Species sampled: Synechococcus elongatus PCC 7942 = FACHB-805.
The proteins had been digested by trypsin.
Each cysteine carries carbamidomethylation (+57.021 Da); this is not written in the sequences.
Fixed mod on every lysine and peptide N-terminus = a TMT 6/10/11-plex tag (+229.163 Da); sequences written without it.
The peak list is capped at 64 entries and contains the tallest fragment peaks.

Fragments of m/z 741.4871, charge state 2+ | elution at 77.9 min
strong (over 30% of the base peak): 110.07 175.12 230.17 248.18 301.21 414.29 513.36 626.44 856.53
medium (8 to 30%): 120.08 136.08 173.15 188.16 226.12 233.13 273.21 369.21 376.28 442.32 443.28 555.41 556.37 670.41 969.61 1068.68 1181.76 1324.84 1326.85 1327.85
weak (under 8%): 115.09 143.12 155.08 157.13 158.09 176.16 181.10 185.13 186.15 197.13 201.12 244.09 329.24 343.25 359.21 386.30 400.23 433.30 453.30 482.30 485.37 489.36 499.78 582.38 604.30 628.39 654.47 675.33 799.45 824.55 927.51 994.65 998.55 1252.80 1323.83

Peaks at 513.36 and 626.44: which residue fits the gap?
A difference of 113.08 is observed; it matches leucine or isoleucine (L/I), residue mass 113.08.

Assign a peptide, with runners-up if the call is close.
#1 ALVIPTVAIVTR (confidence 99%)

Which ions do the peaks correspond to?
y1-NH3+ = 158.09, y1+ = 175.12, cleaved tag = 230.17, a1+ = 273.21, b1+ = 301.21, internal-PTVA = 369.21, a2+ = 386.30, b2+ = 414.29, internal-PTVAI = 482.30, a3+ = 485.37, b3+ = 513.36, y11-H2O++ = 582.38, b4+ = 626.44, b6+ = 824.55, y8+ = 856.53, y9+ = 969.61, b8+ = 994.65, y10+ = 1068.68, y11+ = 1181.76